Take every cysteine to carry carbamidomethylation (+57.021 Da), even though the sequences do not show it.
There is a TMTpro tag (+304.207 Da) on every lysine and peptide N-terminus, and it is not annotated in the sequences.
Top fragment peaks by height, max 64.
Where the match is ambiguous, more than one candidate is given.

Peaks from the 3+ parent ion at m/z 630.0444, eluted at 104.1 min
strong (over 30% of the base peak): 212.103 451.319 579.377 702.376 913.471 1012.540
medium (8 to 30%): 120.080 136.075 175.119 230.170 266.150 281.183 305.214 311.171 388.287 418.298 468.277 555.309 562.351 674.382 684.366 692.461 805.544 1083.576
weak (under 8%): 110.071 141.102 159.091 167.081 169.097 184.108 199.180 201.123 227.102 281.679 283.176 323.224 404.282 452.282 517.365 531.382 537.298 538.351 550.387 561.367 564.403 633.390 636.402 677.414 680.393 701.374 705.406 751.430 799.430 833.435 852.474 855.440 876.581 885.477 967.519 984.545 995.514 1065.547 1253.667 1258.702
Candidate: YSFPNVALIQK (confidence 0.99)
Measured neutral mass: 1887.111 Da
Residues the ladder does not order: none
Labelled peaks:
ion	m/z
F immonium	120.080
Y immonium	136.075
internal PN-CO	184.108
internal PN	212.103
y(2)-NH3 2+	281.679
intact tag	305.214
internal PNV	311.171
y(1)	451.319
b(1)	468.277
b(2)-H2O	537.298
b(2)	555.309
y(2)-H2O	561.367
y(2)-NH3	562.351
y(2)	579.377
a(3)	674.382
b(3)-H2O	684.366
y(3)	692.461
b(3)	702.376
b(4)	799.430
y(4)	805.544
y(5)	876.581
a(5)	885.477
b(5)	913.471
a(6)	984.545
b(6)-NH3	995.514
b(6)	1012.540
b(7)	1083.576

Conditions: This sample is of Mus musculus origin. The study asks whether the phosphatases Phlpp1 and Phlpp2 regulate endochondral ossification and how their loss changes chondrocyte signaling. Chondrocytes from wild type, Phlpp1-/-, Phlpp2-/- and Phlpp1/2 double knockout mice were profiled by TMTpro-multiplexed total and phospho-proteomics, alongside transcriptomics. Conditions of this sample: material: chondrocytes; extract: total protein (unenriched); fraction: 09. Protease used: trypsin. MS instrument: Orbitrap Fusion Lumos.